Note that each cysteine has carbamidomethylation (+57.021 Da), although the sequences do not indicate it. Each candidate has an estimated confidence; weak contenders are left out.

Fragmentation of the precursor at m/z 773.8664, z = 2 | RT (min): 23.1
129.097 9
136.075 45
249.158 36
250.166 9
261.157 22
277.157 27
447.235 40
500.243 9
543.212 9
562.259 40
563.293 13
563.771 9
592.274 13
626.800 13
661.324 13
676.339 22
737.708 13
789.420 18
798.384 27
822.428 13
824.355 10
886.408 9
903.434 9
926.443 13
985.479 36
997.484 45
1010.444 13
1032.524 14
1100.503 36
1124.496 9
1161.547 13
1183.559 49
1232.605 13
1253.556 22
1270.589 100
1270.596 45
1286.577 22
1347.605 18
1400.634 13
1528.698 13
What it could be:
1. YLSGEAQHVDWNK, 99%
Mods: none; Formula: C69H99N19O22; Precursor error: -1.9 ppm; Backbone bonds with an ion: 11 of 12; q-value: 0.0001; Observed mass: 1545.718 Da
Identified fragments:
129.097 9 ?
136.075 45 immonium Y
249.158 36 a2
250.166 9 ?
261.157 22 y2
277.157 27 b2
447.235 40 y3
500.243 9 ?
543.212 9 ?
562.259 40 y4
563.293 13 ?
563.771 9 y9++
592.274 13 y10++
626.800 13 y11-H2O++
661.324 13 y5
676.339 22 ?
737.708 13 ?
789.420 18 ?
798.384 27 y6
822.428 13 ?
824.355 10 ?
886.408 9 b8
903.434 9 ?
926.443 13 y7
985.479 36 b9
997.484 45 y8
1010.444 13 ?
1032.524 14 ?
1100.503 36 b10
1124.496 9 ?
1161.547 13 ?
1183.559 49 y10
1232.605 13 ?
1253.556 22 y11-NH3
1270.589 100 y11
1270.596 45 ?
1286.577 22 b11
1347.605 18 ?
1400.634 13 b12
1528.698 13 ?

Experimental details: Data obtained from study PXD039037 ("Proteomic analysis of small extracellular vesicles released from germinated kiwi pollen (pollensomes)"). Derived from Actinidia chinensis. Recorded for this sample: material: extracellular vesicles from pollen; treatment: germinated pollen; medium: germination medium (10% sucrose, boric acid, calcium nitrate). Digestion protease: trypsin. Instrument | TripleTOF 6600.